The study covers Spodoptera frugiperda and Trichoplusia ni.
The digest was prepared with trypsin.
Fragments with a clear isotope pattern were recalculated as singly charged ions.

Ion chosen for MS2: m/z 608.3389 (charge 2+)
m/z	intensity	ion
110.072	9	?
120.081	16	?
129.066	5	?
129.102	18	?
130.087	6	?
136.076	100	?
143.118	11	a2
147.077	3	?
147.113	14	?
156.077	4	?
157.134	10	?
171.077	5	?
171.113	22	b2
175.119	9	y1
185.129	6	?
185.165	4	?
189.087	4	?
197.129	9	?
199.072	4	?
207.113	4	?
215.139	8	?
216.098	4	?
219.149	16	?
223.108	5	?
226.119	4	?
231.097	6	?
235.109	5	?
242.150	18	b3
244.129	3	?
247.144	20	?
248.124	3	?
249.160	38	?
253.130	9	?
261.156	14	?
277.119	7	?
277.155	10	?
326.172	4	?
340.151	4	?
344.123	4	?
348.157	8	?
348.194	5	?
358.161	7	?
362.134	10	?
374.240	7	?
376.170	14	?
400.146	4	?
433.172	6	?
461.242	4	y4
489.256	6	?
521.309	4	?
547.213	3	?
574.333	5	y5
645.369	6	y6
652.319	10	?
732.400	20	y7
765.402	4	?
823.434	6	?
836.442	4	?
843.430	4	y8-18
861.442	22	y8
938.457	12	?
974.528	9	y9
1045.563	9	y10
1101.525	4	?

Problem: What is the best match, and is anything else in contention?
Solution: VAALESALQASR - almost certain

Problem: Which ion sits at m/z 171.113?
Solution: The m/z 171.113 peak is b2, meaning the first 2 residues (VA), charge 1+.